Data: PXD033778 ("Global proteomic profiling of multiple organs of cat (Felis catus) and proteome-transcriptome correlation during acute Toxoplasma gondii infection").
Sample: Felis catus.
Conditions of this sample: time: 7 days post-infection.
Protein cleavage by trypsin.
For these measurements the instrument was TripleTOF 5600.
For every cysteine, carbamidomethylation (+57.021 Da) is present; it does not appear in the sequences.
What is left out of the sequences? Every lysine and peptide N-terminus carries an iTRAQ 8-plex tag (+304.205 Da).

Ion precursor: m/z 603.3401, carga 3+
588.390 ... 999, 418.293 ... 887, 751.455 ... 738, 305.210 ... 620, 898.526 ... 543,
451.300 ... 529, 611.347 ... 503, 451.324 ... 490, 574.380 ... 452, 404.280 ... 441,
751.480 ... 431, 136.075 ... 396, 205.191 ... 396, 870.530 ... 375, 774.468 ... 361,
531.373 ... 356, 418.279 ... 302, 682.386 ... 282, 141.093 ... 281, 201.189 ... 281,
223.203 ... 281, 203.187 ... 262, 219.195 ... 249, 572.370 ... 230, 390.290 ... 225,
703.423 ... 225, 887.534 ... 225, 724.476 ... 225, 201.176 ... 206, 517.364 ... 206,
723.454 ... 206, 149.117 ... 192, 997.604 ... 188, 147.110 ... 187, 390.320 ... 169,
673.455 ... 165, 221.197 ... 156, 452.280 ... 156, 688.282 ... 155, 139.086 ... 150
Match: IIGYFVEACK (almost certain)
Modified residues: only the fixed ones | Formula: C70[13C]14H134N18[15N]2O21S | Monoisotopic mass: 1807.0164 Da | Error: -9.9 ppm | Matched intensity: 46% | Bonds covered: 9 of 9 | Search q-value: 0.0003
What each peak is: {"451.32": "y1+", "611.35": "y2+", "682.39": "y3+", "418.29": "b1+", "531.37": "b2+", "588.39": "b3+", "751.46": "b4+", "898.53": "b5+", "997.60": "b6+", "870.53": "a5+", "136.08": "immonium Y", "305.21": "whole tag"}